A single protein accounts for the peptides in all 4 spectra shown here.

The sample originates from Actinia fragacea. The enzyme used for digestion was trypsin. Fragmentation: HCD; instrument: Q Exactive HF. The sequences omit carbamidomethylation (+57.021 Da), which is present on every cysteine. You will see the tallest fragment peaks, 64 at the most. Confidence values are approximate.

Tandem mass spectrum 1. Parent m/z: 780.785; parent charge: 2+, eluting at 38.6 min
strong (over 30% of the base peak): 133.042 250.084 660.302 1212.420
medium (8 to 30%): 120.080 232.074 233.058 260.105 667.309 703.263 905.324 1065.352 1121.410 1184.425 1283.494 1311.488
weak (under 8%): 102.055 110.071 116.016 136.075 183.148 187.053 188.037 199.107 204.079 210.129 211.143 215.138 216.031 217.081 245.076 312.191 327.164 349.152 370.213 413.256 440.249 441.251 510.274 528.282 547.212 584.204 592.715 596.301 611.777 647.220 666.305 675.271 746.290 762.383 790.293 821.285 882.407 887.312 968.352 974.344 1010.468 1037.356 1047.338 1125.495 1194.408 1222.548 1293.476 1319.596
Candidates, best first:
#1 DEGTYHSDCFVCA [near certain]
Fragment annotation: {"102.055": "imm(E)", "110.071": "imm(H)", "120.080": "imm(F)", "133.042": "imm(C(cam))", "136.075": "imm(Y)", "217.081": "a2", "232.074": "y2-18", "245.076": "b2", "250.084": "y2", "260.105": "VC internal", "349.152": "y3", "675.271": "a6", "703.263": "b6", "790.293": "b7", "887.312": "b8-18", "905.324": "b8", "1037.356": "a9", "1047.338": "b9-18", "1065.352": "b9", "1184.425": "a10", "1194.408": "b10-18", "1212.420": "b10", "1283.494": "a11", "1293.476": "b11-18", "1311.488": "b11"}

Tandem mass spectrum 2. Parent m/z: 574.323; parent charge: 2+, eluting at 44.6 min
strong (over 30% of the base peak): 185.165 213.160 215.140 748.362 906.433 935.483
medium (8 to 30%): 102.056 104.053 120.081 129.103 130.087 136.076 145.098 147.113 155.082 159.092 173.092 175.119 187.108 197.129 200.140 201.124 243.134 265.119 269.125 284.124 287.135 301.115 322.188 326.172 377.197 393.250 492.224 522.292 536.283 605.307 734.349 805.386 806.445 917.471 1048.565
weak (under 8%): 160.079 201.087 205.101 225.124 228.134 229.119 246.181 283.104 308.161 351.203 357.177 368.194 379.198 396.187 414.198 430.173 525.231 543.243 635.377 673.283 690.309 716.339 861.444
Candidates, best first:
#1 VLEGNIEFVK [near certain]
Fragment annotation: {"102.056": "imm(E)", "120.081": "imm(F)", "129.103": "y1-18", "130.087": "y1-17", "147.113": "y1", "185.165": "a2", "213.160": "b2", "246.181": "y2", "283.104": "EGN-18 internal", "301.115": "EGN internal", "357.177": "NIE internal", "393.250": "y3", "414.198": "LEGN internal", "522.292": "y4", "635.377": "y5", "806.445": "y7", "917.471": "y8-18", "935.483": "y8", "1048.565": "y9"}

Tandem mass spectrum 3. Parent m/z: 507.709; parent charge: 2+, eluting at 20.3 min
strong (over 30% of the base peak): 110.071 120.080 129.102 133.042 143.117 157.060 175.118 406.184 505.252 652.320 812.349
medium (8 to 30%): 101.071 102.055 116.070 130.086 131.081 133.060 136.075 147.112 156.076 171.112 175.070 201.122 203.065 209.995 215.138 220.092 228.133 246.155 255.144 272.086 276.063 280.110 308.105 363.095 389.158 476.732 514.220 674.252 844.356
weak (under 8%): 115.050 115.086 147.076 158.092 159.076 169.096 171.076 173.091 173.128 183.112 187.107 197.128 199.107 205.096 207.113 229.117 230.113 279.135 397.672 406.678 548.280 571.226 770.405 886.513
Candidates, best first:
#1 SDCFVCAR [near certain]
Fragment annotation: {"120.080": "imm(F)", "133.042": "imm(C(cam))", "158.092": "y1-17", "175.070": "a2", "175.118": "y1", "203.065": "b2", "246.155": "y2", "363.095": "b3", "389.158": "y3-17", "406.184": "y3", "406.678": "y6^2", "505.252": "y4", "652.320": "y5", "812.349": "y6"}

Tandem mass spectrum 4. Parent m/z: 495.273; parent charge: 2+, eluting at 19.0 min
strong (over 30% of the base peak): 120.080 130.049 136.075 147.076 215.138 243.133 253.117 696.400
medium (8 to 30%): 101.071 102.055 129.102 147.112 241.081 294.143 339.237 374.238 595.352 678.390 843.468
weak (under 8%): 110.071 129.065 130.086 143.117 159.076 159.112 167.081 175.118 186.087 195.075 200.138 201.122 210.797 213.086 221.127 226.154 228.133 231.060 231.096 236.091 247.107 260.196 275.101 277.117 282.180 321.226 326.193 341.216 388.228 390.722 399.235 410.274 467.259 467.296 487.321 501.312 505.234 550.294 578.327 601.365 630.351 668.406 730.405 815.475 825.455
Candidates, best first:
#1 KPLAGQTFQ [near certain]
Fragment annotation: {"101.071": "imm(Q)", "120.080": "imm(F)", "129.065": "y1-18", "130.049": "y1-17", "147.076": "y1", "186.087": "GQ internal", "226.154": "b2", "277.117": "y2-17", "282.180": "PLA internal", "294.143": "y2", "321.226": "b3-18", "339.237": "b3", "410.274": "b4", "467.259": "PLAGQ internal", "467.296": "b5", "505.234": "y4-18", "578.327": "b6-17", "595.352": "b6", "668.406": "a7", "678.390": "b7-18", "696.400": "b7", "815.475": "a8", "825.455": "b8-18", "843.468": "b8"}

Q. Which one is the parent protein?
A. Four and a half LIM domains protein 2-like (LOC116299766, A0A6P8IAU5, Actinia tenebrosa).

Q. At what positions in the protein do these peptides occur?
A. KPLAGQTFQ (36-44), DEGTYHSDCFVCA (81-93), SDCFVCAR (87-94), VLEGNIEFVK (131-140).

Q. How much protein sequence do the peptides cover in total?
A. The peptides cover 33 of the 180 residues, i.e. 18%.